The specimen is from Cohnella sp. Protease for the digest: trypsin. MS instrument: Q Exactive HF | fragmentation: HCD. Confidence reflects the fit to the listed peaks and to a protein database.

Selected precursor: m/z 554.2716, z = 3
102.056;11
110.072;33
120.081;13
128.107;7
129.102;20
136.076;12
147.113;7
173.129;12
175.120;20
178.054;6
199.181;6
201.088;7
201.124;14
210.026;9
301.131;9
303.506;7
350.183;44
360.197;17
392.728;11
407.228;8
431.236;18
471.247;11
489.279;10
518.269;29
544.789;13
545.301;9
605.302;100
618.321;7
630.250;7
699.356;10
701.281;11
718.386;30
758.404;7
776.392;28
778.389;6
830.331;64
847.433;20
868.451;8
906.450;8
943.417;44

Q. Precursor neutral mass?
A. First m/z − 1.00728, then × 3: 1659.793 Da.

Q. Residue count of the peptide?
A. 15 residues in total.

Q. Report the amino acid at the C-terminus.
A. That is arginine (R).

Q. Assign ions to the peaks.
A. 175.120 is y1+; 360.197 is y3+; 431.236 is y4+; 518.269 is y5+; 605.302 is y6+; 718.386 is y7+; 301.131 is b2+; 630.250 is b5+; 701.281 is b6+; 830.331 is b7+; 943.417 is b8+; 407.228 is y8-H2O++; 173.129 is internal IS-CO; 201.088 is internal AE; 201.124 is internal IS; 102.056 is E immonium; 110.072 is H immonium; 136.076 is Y immonium

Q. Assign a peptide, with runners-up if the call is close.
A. YHAEEAEIISSAGQR (99%)